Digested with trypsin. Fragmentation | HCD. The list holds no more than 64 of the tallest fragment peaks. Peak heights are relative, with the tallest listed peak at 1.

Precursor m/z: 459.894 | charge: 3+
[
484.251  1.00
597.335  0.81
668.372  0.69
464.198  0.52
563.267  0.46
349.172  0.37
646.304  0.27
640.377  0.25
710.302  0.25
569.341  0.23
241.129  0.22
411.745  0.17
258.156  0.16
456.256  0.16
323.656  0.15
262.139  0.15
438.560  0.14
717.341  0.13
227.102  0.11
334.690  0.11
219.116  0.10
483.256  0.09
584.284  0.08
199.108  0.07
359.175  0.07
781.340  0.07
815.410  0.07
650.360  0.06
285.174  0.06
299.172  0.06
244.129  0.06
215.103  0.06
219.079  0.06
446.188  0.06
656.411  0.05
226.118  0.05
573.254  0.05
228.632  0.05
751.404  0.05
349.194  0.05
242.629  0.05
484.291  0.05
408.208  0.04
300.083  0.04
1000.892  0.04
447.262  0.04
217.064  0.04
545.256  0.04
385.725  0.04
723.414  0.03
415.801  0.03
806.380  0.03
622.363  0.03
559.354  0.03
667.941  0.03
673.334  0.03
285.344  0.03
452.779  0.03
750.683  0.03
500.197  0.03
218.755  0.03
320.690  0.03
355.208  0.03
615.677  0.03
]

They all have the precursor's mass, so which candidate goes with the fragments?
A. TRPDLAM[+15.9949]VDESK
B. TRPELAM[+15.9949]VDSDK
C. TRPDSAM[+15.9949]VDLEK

Pick B, TRPELAM[+15.9949]VDSDK. Looking at matched b and y ions, we get 2 for A, 16 for B and 2 for C.

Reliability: 0.99
Peak assignments:
262.139,y2+
349.172,y3+
464.198,y4+
563.267,y5+
710.302,y6+
781.340,y7+
258.156,b2+
355.208,b3+
484.251,b4+
242.629,b4++
597.335,b5+
299.172,b5++
668.372,b6+
334.690,b6++
815.410,b7+
408.208,b7++
244.129,y2-H2O+
446.188,y4-H2O+
545.256,y5-H2O+
646.304,y6-CH4SO+
717.341,y7-CH4SO+
241.129,b2-NH3+
650.360,b6-H2O+
751.404,b7-CH4SO+
456.256,a4+
569.341,a5+
640.377,a6+
438.560,p-CH4SO+++
199.108,int(PE-CO)
215.103,int(VD)
219.079,int(AM[+15.9949])
227.102,int(PE)